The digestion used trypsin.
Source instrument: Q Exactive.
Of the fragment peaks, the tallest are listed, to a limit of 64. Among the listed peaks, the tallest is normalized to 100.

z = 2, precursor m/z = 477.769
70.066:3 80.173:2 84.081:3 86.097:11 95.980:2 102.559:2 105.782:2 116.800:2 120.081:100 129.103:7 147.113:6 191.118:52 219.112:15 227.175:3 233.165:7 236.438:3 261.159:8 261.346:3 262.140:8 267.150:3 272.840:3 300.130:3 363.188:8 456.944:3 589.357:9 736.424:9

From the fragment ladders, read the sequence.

From precursor m/z 477.769 and charge 2+, the neutral mass comes to 953.523 Da.

y ladder, read from the C-terminal end, beginning with water plus a proton (19.018):
y1 147.113: +128.095 = K
y2 262.140: +115.027 = D
y3 363.188: +101.048 = T
y5 589.357: +226.169 = maybe L/I + L/I
y6 736.424: +147.067 = F
Delta mass, final y ion to intact peptide (MH+): 218.11 = perhaps A + F (order unknown)

Together the steps give [218.11 Da]F[226.169 Da]TDK, with each open stretch written as its mass.

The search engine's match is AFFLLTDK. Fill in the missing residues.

The gap of 218.11 is AF, calculated 218.106.
The gap of 226.169 is LL, calculated 226.168.
Whole peptide: calculated 953.522 Da, measured 953.523.

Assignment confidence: 0.99
Fragment ions: [(84.08, "imm K-NH3"), (86.10, "imm L/I"), (120.08, "imm F"), (129.10, "y1-H2O"), (147.11, "y1"), (191.12, "a2"), (219.11, "b2"), (227.18, "internal-LL"), (233.17, "internal-FL-CO"), (261.16, "internal-FL"), (262.14, "y2"), (363.19, "y3"), (589.36, "y5"), (736.42, "y6")]